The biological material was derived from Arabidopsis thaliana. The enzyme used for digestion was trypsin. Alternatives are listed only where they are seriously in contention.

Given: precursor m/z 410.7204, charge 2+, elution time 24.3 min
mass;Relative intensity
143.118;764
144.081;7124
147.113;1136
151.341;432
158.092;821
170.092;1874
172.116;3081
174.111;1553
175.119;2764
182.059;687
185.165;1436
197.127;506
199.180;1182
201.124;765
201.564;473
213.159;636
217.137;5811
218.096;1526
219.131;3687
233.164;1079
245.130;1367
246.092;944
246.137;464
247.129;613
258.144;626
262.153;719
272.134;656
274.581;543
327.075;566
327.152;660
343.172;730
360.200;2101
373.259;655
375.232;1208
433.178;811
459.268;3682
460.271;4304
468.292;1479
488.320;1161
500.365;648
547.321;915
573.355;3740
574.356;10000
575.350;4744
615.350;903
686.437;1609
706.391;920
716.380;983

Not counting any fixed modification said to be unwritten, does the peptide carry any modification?
No modification to report.

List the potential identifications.
NMSLISR (confidence 99%)

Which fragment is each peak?
158.092 is y1-NH3, 175.119 is y1, 218.096 is a2, 246.092 is b2, 262.153 is y2, 375.232 is y3, 488.320 is y4, 575.350 is y5, 706.391 is y6

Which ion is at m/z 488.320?
m/z 488.320 corresponds to y4, i.e. the last 4 residues (LISR), charge 1+.

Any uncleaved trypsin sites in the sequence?
None present.

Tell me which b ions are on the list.
b2.